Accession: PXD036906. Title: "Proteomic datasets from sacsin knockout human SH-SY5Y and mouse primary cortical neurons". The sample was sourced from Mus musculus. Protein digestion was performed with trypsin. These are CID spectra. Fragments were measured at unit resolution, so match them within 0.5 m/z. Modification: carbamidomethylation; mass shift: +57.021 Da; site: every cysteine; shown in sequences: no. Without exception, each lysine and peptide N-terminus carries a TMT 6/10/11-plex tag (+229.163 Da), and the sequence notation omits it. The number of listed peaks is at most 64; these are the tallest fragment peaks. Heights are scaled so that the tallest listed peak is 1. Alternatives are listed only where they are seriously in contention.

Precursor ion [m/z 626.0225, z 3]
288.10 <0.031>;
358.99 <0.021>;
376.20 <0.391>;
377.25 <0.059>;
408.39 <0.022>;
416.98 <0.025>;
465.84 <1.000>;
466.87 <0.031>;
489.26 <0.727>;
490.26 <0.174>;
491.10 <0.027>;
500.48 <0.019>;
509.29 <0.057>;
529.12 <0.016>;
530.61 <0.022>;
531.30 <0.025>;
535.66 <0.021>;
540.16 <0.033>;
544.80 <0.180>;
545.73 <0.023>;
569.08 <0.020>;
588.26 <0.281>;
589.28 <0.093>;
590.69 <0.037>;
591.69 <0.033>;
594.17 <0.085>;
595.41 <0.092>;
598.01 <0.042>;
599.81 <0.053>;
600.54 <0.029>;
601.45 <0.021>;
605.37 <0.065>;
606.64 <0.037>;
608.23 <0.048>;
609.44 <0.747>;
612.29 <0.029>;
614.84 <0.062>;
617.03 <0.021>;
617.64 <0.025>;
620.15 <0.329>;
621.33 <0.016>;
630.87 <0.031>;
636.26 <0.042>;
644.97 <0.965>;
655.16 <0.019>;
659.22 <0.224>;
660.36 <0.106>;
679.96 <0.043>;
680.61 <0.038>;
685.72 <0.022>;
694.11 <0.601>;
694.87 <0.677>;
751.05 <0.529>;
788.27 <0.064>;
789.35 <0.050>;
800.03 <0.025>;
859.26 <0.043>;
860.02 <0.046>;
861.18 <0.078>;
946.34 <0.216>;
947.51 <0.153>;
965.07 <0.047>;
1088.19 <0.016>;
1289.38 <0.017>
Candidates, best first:
1. RSENVDSAEAVLK - 99%
Mods: only the fixed ones
Monoisotopic mass: 1875.0467 Da
Error: -0.6 ppm
From protein: Contactin-associated protein-like 4 (Cntnap4, Q99P47)
Position in protein: 1280-1292
Organism: Mus musculus
Precursor neutral mass: 1875.046 Da
Peaks accounted for:
376.20 → y1
377.25 → y1+i
465.84 → b6(2+)
489.26 → y2
490.26 → y2+i
509.29 → b7(2+)
531.30 → y8(2+)
544.80 → b8(2+)
588.26 → y3
589.28 → y3+i
609.44 → b9(2+)
620.15 → p-18(3+)
644.97 → b10(2+)
659.22 → y4
660.36 → y4+i
694.11 → b11(2+)
751.05 → b12(2+)
788.27 → y5
859.26 → y6
946.34 → y7
947.51 → y7+i